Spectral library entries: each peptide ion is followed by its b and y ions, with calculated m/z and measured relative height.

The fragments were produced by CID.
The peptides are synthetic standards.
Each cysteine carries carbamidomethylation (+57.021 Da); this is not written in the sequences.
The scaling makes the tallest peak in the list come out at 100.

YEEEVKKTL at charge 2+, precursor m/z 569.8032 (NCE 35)
504.256;100 b8^2
846.493;77 y7
293.113;64 b2
906.457;60 b7
423.750;46 y7^2
489.340;39 y4
551.198;38 b4
717.451;30 y6
588.408;29 y5
488.271;27 y8^2
361.245;21 y3
233.150;20 y2
422.156;16 b3
650.267;15 b5
453.732;8 b7^2
975.536;6 y8
778.362;6 b6
1007.504;2 b8
359.229;2 y6^2
389.685;1 b6^2

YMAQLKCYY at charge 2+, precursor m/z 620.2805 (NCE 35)
945.450;100 y7
1058.480;93 b8
529.744;73 b8^2
633.270;46 y4
895.416;41 b7
295.111;38 b2
746.354;37 y5
607.291;34 b5
874.413;23 y6
345.145;22 y2
505.175;18 y3
366.148;17 b3
494.207;15 b4
735.386;13 b6
182.081;11 y1
473.229;11 y7^2
538.749;9 y8^2
448.212;6 b7^2
1076.490;6 y8
373.681;1 y5^2
368.197;1 b6^2
437.710;1 y6^2

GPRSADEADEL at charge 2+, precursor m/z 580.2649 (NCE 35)
514.718;100 b10^2
899.385;17 b9
450.196;15 b9^2
784.358;14 b8
713.321;7 b7
1028.428;5 b10
376.171;3 y3
261.145;3 y2
469.252;2 b5
392.683;2 b8^2
447.209;2 y4
311.183;2 b3
584.279;2 b6
849.347;1 y8
691.278;1 y6
398.215;1 b4
357.164;1 b7^2
551.754;1 y10^2
503.228;1 y9^2
762.315;1 y7
1005.448;1 y9
235.130;1 b5^2

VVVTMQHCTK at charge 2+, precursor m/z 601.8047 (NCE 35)
502.736;100 y8^2
905.397;46 y7
1004.465;42 y8
804.349;22 y6
545.250;20 y4
552.270;18 y9^2
673.309;17 y5
453.202;16 y7^2
408.191;13 y3
199.144;12 b2
795.418;10 b7
1056.496;7 b9
298.213;7 b3
955.449;5 b8
399.260;4 b4
530.301;4 b5
658.359;4 b6
402.678;3 y6^2
248.160;3 y2
1103.534;1 y9
337.158;1 y5^2
398.213;1 b7^2

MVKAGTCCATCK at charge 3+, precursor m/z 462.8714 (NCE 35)
578.749;100 y10^2
628.283;59 y11^2
639.259;12 y5
450.672;10 y7^2
479.183;10 y8^2
479.228;10 y4
231.116;9 b2
408.191;7 y3
400.148;5 y6^2
374.678;4 b7^2
454.693;4 b8^2
514.702;4 y9^2
320.133;3 y5^2
490.212;2 b9^2
588.317;2 b6
430.248;2 b4
307.143;1 y2
748.348;1 b7
487.270;1 b5
540.735;1 b10^2
359.211;1 b3
799.290;1 y6
294.662;1 b6^2
1028.396;1 y9
240.118;1 y4^2
147.113;1 y1
244.138;1 b5^2
957.359;1 y8
908.379;1 b8
900.337;1 y7
180.109;1 b3^2
979.416;1 b9
154.075;1 y2^2
1080.464;1 b10
1156.491;1 y10

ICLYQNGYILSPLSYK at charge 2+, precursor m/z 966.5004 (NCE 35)
694.377;100 y6
607.345;74 y5
920.545;70 y8
807.461;63 y7
1238.624;40 b10
1140.630;40 y10
1254.673;40 y11
1382.731;30 y12
1545.795;29 y13
1325.656;25 b11
1125.540;23 b9
1012.456;20 b8
1083.609;18 y9
1658.879;18 y14
792.371;17 b6
397.208;14 y3
829.943;12 y14^2
849.392;12 b7
678.328;11 b5
387.206;9 b3
550.269;9 b4
1535.793;6 b13
542.308;5 y9^2
1785.888;5 b15
773.401;5 y13^2
510.292;4 y4
310.176;4 y2
1622.825;3 b14
274.122;2 b2
1422.709;1 b12